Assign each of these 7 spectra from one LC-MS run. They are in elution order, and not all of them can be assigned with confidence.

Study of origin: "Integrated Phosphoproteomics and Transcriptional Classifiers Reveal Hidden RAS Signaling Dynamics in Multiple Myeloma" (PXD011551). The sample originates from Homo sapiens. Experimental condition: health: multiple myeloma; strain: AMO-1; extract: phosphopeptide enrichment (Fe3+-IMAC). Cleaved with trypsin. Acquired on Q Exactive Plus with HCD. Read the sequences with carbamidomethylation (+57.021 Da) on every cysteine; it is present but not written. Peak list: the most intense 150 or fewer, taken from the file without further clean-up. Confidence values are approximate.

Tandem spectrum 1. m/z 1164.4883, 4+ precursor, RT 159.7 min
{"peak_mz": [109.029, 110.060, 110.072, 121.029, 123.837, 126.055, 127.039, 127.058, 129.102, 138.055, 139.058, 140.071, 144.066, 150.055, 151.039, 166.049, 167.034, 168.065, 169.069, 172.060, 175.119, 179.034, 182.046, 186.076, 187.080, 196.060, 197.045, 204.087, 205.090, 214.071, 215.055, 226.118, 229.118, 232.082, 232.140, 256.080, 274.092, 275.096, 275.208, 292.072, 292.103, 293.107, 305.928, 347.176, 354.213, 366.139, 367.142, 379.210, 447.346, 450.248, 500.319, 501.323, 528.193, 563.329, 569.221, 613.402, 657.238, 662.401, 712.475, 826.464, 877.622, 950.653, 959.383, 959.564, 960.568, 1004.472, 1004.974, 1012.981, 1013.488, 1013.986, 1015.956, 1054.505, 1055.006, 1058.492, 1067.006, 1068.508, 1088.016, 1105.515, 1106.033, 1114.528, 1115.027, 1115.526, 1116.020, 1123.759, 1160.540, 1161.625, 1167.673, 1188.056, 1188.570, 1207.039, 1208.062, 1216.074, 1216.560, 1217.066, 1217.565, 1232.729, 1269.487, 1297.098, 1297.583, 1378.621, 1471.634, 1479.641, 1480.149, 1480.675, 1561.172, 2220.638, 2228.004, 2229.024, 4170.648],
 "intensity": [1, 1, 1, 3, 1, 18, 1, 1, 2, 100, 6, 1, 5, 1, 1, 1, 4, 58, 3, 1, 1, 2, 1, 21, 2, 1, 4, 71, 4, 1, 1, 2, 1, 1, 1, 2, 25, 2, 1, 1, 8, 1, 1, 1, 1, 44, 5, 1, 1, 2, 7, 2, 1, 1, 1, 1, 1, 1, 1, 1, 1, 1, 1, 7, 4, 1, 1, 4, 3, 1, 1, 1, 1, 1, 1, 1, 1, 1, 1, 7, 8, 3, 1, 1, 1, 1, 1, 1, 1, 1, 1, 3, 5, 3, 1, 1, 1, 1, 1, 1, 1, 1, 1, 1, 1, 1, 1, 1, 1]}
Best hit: SSCGKENTSDPSLVIAFGR plus an N-glycan near 2629 Da; its composition is open, taking the precursor as the M+1 isotope peak [90%]
Explained peaks: y4 = 450.248, y5 = 563.329, y6 = 662.401, y9 = 959.564, ox HexNAc fragment = 138.055, ox HexNAc fragment = 144.066, ox HexNAc-2H2O = 168.065, ox HexNAc-H2O = 186.076, ox HexNAc = 204.087, ox HexHexNAc = 366.139, Y0²⁺ = 1012.981, Y1²⁺ = 1114.528, Y2²⁺ = 1216.074, ox HexNAc fragment isotope = 139.058, ox HexNAc-2H2O isotope = 169.069, ox HexNAc-H2O isotope = 187.080, ox HexNAc isotope = 205.090, ox HexHexNAc isotope = 367.142, y9 isotope = 960.568, Y0²⁺ isotope = 1013.488, Y0²⁺ 2nd isotope = 1013.986, Y1²⁺ isotope = 1115.027, Y1²⁺ 2nd isotope = 1115.526, Y1²⁺ 3rd isotope = 1116.020

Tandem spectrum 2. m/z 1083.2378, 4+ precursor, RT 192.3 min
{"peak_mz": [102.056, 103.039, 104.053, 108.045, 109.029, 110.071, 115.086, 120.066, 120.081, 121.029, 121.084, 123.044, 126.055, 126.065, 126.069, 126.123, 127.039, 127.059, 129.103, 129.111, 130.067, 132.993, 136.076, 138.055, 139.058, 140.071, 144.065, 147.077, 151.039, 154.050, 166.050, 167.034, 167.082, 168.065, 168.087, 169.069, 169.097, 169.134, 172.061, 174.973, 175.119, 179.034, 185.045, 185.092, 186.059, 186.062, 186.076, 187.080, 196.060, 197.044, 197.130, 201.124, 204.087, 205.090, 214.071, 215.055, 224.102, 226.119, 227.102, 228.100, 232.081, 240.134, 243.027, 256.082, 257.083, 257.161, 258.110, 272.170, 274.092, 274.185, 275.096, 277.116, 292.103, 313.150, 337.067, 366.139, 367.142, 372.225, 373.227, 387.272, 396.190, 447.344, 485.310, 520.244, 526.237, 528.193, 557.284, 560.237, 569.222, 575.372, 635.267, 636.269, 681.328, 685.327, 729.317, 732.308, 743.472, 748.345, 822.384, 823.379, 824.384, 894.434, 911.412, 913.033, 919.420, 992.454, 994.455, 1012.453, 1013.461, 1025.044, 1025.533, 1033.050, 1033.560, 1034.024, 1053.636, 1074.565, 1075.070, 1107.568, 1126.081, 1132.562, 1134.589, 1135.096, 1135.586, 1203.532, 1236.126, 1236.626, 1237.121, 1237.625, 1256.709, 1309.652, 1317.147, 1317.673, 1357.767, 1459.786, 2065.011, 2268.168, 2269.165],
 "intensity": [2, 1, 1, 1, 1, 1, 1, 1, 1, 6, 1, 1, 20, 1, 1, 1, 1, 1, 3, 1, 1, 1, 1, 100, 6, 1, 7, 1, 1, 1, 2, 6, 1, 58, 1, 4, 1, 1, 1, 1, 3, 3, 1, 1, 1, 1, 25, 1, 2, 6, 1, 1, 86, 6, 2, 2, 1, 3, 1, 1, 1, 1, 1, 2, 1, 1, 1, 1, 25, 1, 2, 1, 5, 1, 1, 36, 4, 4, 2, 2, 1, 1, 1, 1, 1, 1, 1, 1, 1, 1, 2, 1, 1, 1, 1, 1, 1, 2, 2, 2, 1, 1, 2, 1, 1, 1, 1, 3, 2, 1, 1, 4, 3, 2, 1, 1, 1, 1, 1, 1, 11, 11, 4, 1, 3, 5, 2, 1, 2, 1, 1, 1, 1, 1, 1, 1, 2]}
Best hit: KDFEDLYTPVNGSIVIVR plus an N-glycan near 2264 Da; its composition is open, taking the precursor as the M+1 isotope peak [90%]
Explained peaks: y1 = 175.119, y3 = 387.272, b5 = 635.267, b6 = 748.345, b7 = 911.412, b8 = 1012.453, b2-H2O = 226.119, ox HexNAc fragment = 138.055, ox HexNAc fragment = 144.065, ox HexNAc-2H2O = 168.065, ox HexNAc-H2O = 186.076, ox HexNAc = 204.087, ox HexHexNAc = 366.139, Y0²⁺ = 1033.050, Y1²⁺ = 1134.589, Y2²⁺ = 1236.126, internal PV-CO = 169.134, internal PV = 197.130, internal SI = 201.124, internal FE = 277.116, immonium E = 102.056, immonium F = 120.081, ox HexNAc fragment isotope = 139.058, ox HexNAc-2H2O isotope = 169.069, ox HexNAc-H2O isotope = 187.080, ox HexNAc isotope = 205.090, ox HexHexNAc isotope = 367.142, b5 isotope = 636.269, b8 isotope = 1013.461, Y0²⁺ isotope = 1033.560, Y1²⁺ isotope = 1135.096, Y2²⁺ isotope = 1236.626, Y2²⁺ 2nd isotope = 1237.121, Y2²⁺ 3rd isotope = 1237.625

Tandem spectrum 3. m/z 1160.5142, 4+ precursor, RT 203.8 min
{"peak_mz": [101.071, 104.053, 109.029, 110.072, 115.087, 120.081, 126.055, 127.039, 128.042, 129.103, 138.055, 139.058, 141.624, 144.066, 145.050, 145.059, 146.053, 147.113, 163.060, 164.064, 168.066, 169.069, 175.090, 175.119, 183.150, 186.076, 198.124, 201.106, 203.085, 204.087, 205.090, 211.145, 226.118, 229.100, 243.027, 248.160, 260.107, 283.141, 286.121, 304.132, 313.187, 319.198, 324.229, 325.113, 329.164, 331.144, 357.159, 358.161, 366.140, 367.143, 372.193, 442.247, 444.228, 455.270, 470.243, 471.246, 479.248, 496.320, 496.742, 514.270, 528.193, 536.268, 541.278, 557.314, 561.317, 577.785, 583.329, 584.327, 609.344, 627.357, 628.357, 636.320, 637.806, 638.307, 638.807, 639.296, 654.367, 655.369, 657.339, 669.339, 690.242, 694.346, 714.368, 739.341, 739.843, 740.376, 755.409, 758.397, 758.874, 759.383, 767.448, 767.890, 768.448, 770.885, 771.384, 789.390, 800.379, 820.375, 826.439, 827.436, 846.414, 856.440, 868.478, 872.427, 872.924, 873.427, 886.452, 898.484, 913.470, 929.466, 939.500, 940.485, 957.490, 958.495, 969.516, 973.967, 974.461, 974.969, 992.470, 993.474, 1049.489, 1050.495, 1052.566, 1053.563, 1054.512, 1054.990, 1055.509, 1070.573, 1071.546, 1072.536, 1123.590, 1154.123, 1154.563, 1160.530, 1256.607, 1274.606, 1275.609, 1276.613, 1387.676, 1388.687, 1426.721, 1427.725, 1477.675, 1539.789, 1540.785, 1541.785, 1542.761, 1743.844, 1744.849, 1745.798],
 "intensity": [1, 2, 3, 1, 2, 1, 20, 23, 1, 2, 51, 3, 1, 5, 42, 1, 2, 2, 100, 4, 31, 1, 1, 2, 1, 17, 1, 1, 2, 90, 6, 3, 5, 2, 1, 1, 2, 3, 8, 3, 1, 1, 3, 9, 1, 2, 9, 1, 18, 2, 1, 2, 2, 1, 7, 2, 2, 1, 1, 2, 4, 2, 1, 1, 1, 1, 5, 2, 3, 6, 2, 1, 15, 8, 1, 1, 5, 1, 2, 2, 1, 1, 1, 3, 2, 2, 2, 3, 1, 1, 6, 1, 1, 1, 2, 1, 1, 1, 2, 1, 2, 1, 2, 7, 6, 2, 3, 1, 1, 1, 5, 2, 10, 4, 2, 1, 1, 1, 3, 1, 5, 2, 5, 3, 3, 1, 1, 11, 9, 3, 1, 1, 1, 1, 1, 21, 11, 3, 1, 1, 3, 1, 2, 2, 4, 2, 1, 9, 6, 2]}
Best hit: MATPLLMQALPM(ox)GALPQGPMQNATK, glycosylated (about 2013 Da of glycan, composition uncertain) [90%]
Explained peaks: y1 = 147.113, y2 = 248.160, y3 = 319.198, y8 = 846.414, y10²⁺ = 536.268, b2 = 203.085, b3 = 304.132, b5 = 514.270, b6 = 627.357, b7 = 758.397, b8 = 886.452, b9 = 957.490, b10 = 1070.573, y1-H2O = 129.103, y7-H2O = 771.384, b3-H2O = 286.121, b6-H2O = 609.344, b10-H2O = 1052.566, ox HexNAc fragment = 138.055, ox HexNAc fragment = 144.066, ox HexNAc-2H2O = 168.066, ox HexNAc-H2O = 186.076, ox HexNAc = 204.087, ox HexHexNAc = 366.140, ox Hex2HexNAc = 528.193, Y0⁴⁺ = 657.339, Y2⁴⁺ = 758.874, prec⁴⁺ = 1160.530, internal PL-CO = 183.150, internal PQ-CO = 198.124, internal PM-CO = 201.106, internal PL = 211.145, internal PQ = 226.118, internal PM = 229.100, internal MQ = 260.107, internal PQG = 283.141, internal QAL = 313.187, internal PLL = 324.229, internal MQA = 331.144, internal PMQ = 357.159, internal LMQA = 444.228, internal PLLM = 455.270, internal PLLMQ = 583.329, internal PQGPMQ = 639.296, internal PLLMQA = 654.367, immonium Q = 101.071, immonium M = 104.053, ox HexNAc fragment isotope = 139.058, ox HexNAc-2H2O isotope = 169.069, ox HexNAc isotope = 205.090, internal PMQ isotope = 358.161, ox HexHexNAc isotope = 367.143, b6 isotope = 628.357, internal PLLMQA isotope = 655.369, b9 isotope = 958.495, b10-H2O isotope = 1053.563

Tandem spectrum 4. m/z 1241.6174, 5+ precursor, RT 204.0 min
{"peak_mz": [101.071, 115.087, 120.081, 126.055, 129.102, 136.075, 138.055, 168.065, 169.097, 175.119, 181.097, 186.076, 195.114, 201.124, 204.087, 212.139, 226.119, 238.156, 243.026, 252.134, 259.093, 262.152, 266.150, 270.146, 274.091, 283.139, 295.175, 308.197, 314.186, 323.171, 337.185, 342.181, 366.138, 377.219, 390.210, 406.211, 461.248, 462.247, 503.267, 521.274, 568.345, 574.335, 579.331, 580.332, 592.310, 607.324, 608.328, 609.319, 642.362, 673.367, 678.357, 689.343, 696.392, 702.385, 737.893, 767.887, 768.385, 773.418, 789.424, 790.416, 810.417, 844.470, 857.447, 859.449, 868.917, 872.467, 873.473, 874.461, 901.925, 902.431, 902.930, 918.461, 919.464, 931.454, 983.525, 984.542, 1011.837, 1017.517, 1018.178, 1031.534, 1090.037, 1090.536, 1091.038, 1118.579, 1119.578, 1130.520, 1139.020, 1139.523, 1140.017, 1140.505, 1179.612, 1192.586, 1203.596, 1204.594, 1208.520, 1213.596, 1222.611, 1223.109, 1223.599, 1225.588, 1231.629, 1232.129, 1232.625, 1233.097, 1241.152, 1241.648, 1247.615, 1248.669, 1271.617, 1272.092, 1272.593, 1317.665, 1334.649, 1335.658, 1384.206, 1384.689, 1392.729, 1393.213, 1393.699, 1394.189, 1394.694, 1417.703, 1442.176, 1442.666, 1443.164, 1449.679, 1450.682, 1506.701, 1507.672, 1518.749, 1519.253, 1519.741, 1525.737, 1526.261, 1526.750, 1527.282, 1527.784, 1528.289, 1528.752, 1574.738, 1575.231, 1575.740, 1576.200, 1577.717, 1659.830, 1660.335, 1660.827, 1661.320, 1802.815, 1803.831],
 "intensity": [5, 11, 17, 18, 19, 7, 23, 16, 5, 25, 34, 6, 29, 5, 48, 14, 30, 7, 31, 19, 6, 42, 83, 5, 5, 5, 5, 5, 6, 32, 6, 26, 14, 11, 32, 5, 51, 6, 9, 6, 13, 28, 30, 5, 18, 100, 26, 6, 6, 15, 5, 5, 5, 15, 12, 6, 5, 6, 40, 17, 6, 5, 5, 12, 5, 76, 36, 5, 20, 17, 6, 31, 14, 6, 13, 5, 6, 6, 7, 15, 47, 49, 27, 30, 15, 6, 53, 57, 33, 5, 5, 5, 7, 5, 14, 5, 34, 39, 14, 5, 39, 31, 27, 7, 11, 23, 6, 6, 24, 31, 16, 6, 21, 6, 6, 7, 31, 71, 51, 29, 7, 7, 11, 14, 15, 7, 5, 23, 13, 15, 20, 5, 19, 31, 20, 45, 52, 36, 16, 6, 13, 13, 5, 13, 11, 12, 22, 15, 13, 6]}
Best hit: no peptide assigned

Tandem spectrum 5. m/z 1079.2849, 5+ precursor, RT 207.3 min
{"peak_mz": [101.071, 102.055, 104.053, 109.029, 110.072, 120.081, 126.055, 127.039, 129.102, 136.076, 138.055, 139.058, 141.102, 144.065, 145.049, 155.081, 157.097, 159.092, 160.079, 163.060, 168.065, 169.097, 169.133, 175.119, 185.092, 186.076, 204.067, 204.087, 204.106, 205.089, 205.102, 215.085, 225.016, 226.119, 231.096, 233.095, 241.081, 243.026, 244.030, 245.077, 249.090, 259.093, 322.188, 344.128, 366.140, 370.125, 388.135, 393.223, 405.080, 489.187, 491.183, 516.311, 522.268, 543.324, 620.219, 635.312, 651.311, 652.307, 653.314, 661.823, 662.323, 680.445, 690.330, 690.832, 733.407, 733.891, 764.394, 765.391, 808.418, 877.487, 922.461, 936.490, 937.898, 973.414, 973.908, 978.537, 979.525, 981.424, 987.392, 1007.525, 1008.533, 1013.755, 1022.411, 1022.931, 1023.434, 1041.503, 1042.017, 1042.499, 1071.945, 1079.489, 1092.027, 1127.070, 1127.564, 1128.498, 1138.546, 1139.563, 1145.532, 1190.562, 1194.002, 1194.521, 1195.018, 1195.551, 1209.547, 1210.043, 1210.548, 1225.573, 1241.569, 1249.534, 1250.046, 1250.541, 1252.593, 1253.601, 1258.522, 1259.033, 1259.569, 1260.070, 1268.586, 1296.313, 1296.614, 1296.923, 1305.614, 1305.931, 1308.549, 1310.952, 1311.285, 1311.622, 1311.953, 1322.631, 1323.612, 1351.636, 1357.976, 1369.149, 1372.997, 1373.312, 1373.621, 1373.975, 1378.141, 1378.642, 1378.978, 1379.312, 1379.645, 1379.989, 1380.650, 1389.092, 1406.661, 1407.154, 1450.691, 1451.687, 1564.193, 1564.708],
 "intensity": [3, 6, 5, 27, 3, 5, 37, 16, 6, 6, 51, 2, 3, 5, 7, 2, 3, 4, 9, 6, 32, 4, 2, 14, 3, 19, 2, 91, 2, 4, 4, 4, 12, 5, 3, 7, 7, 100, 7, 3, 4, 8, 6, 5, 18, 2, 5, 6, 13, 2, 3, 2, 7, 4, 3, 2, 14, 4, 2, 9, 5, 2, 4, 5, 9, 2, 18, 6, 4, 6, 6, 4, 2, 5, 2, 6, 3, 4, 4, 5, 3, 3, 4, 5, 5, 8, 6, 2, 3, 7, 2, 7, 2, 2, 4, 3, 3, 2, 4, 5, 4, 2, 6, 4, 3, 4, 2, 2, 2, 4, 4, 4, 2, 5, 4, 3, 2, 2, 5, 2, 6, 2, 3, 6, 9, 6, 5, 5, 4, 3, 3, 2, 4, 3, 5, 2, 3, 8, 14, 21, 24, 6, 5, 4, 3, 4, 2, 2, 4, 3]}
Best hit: M(ox)TPNLLHLAPENFYISHSPN(HexNAc4Hex4)STAGPSCTLLEEAFR selected as M+1 [90%]
Mods: oxidation on M1 and an N-glycan of composition HexNAc4Hex4 on N20 | Intensity explained: 50%
Explained peaks: y1 = 175.119, y2 = 322.188, y3 = 393.223, y4 = 522.268, y5 = 651.311, y6 = 764.394, y7 = 877.487, y8 = 978.537, y9 = 1138.546, y10 = 1225.573, y11 = 1322.631, y11²⁺ = 661.823, y12²⁺ = 690.330, b2 = 249.090, b8 = 936.490, b9 = 1007.525, b18²⁺ = 1041.503, y11-NH3 = 1305.614, b2-CH4SO = 185.092, b24-NH3²⁺ = 1296.614, ox HexNAc fragment = 138.055, ox HexNAc fragment = 144.065, ox HexNAc-2H2O = 168.065, ox HexNAc-H2O = 186.076, ox HexNAc = 204.087, ox HexHexNAc = 366.140, Y0³⁺ = 1310.952, Y1³⁺ = 1378.642, internal AP-CO = 141.102, internal GP = 155.081, internal AP = 169.097, internal AGP = 226.119, internal EE-CO = 231.096, internal EE-H2O = 241.081, internal EE = 259.093, immonium E = 102.055, immonium M = 104.053, immonium H = 110.072, immonium F = 120.081, immonium Y = 136.076, ox HexNAc fragment isotope = 139.058, ox HexNAc isotope = 205.089, y11²⁺ isotope = 662.323, y12²⁺ isotope = 690.832, y6 isotope = 765.391, b9 isotope = 1008.533, Y0³⁺ isotope = 1311.285, Y0³⁺ 2nd isotope = 1311.622, Y0³⁺ 3rd isotope = 1311.953, Y1³⁺ isotope = 1378.978, Y1³⁺ 2nd isotope = 1379.312, Y1³⁺ 3rd isotope = 1379.645

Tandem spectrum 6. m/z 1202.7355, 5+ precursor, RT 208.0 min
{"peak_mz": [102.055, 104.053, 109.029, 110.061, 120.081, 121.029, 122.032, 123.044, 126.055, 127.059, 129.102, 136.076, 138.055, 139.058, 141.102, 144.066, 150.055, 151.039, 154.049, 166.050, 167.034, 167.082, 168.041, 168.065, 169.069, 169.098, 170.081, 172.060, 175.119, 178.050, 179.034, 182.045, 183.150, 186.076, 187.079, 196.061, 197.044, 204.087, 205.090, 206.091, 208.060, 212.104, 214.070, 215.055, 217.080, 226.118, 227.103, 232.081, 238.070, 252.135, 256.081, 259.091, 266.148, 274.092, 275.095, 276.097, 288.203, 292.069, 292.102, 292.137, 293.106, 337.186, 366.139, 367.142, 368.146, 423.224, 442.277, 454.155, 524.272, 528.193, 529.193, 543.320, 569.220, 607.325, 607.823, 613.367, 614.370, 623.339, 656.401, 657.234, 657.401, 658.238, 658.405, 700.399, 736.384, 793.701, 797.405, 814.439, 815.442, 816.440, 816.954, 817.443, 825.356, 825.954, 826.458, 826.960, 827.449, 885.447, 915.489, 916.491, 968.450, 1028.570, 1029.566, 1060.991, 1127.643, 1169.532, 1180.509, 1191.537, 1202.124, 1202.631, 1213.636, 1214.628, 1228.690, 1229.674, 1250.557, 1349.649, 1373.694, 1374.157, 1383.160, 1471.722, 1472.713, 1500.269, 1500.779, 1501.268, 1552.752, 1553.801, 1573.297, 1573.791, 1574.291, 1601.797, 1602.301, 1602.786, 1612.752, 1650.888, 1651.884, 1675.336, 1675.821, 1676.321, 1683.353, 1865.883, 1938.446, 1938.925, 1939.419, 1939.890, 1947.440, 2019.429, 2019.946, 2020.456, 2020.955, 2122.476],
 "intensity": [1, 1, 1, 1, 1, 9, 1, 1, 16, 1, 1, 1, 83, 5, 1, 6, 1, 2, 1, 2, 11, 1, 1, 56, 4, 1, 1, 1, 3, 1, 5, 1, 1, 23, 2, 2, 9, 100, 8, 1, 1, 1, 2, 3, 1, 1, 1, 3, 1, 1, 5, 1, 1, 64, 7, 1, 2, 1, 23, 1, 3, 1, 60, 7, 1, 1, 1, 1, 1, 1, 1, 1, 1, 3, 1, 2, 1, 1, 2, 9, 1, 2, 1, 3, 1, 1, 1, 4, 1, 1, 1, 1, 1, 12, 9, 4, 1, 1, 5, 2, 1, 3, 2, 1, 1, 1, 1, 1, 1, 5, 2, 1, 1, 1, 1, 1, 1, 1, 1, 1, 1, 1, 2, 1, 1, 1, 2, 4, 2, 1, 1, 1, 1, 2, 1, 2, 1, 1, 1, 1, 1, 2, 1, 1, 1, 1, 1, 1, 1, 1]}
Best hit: unassigned

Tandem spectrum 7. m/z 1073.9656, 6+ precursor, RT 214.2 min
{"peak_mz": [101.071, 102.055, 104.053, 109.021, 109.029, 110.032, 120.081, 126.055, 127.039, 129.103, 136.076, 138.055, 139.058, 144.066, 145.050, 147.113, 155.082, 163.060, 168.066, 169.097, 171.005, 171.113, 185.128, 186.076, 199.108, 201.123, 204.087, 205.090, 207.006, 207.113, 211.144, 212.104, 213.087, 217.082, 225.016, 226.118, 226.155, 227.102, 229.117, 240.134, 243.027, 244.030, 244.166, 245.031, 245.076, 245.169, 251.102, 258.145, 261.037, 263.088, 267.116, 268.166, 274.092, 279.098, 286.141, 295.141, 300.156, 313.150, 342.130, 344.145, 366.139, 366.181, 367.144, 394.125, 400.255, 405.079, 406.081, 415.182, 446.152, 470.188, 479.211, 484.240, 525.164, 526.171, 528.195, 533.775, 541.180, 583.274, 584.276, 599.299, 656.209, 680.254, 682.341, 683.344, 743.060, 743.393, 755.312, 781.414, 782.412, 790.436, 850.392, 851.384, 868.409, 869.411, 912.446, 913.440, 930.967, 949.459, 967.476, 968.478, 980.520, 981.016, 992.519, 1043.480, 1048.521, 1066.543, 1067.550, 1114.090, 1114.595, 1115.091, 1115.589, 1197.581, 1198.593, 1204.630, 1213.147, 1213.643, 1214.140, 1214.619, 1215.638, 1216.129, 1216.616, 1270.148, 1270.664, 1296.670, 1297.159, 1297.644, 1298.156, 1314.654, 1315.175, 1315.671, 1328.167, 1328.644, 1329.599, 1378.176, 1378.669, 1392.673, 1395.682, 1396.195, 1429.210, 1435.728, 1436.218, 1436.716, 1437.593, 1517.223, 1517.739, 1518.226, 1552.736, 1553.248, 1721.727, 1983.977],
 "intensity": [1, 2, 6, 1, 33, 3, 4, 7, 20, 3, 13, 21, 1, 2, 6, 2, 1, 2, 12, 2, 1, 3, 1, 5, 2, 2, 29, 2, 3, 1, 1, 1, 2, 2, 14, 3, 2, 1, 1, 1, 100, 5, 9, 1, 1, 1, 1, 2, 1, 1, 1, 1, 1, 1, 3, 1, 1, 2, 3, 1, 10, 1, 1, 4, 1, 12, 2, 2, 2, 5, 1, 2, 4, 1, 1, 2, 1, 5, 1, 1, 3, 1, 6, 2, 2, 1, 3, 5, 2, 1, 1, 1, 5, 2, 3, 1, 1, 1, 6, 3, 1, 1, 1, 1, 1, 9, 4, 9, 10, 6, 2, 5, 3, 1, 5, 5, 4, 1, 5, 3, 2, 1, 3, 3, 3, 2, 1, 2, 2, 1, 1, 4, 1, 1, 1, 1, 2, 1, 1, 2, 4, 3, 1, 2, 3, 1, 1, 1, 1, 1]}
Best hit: none found